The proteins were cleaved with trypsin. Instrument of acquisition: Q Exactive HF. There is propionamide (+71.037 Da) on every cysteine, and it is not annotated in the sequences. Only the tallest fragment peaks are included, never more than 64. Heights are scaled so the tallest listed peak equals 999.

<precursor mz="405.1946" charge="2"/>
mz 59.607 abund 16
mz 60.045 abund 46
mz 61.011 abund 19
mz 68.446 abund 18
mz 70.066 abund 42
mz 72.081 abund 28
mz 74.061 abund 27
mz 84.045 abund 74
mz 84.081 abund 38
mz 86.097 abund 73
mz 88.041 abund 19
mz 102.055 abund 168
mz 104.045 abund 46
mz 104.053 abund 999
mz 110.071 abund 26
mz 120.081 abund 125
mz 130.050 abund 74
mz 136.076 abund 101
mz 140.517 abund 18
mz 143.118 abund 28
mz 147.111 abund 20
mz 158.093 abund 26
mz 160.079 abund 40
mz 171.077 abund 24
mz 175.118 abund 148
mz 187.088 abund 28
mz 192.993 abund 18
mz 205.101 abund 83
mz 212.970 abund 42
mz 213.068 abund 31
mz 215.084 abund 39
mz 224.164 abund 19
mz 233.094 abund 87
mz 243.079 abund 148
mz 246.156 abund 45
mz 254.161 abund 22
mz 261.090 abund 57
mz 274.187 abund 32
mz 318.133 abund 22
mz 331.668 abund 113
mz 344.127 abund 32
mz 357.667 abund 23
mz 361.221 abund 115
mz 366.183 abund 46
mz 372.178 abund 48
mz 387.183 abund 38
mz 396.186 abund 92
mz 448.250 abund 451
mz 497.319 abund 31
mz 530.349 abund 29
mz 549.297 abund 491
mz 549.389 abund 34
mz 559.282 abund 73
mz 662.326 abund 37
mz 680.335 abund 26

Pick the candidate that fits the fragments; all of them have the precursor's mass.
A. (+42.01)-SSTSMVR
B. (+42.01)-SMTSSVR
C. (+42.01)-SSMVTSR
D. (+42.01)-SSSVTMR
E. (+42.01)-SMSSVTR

B, which is (+42.01)-SMTSSVR.

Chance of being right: 99%
Labelled peaks:
- imm. M, 104.053
- y5, 549.297
- y4, 448.250
- a1, 102.055
- y1, 175.118
- b2-H2O, 243.079
- y3, 361.221
- y6-H2O++, 331.668
- p-H2O++, 396.186
- a2, 233.094
- b1, 130.050
- b2, 261.090
- imm. S, 60.045
- y6-H2O, 662.326
- y2, 274.187
- b3-H2O, 344.127
- imm. V, 72.081
- imm. T, 74.061
- y1-NH3, 158.093
- y6, 680.335